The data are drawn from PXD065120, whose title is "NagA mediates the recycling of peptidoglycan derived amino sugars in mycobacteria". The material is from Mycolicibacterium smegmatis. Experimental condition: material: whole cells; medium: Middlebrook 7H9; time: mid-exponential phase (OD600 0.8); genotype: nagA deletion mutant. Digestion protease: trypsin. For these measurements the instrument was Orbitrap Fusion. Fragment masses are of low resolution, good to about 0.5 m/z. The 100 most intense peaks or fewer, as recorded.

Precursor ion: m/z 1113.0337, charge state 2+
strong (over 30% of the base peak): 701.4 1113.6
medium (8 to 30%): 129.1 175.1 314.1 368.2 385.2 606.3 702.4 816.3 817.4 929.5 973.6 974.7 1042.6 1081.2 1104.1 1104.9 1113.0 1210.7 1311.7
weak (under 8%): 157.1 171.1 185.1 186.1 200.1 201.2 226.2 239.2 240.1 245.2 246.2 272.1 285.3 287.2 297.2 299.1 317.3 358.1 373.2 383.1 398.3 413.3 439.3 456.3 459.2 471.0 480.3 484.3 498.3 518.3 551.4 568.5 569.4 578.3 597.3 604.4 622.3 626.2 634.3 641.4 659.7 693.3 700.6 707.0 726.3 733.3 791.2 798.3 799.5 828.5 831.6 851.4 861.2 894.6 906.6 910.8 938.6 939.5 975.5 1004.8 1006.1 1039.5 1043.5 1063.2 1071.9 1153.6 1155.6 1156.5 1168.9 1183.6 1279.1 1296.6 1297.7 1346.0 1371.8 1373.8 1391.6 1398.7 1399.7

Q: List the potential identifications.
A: KSTSSDM[Oxidation]TSEILLDPAQTER 99%

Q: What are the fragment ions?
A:
y1-H2O: 157.1
y1: 175.1
y2-NH3: 287.2
b3-H2O: 299.1
y5: 604.4
b6: 606.3
y6: 701.4
y6 iso1: 702.4
y7-H2O: 798.3
y7: 816.3
y7 iso1: 817.4
y8: 929.5
y9: 1042.6
y9 iso1: 1043.5
prec-H2O^2+: 1104.1
prec-NH3^2+: 1104.9
y10: 1155.6
y10 iso1: 1156.5
b11: 1183.6
b12: 1296.6
b12 iso1: 1297.7
y12: 1371.8
b13-H2O: 1391.6

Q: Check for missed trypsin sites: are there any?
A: The chain stayed uncut after K1, which makes 1.

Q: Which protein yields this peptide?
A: PapA3 (papA3, Q2M5K5), residues 319 to 338 (not unique: other genes encoding it, 1).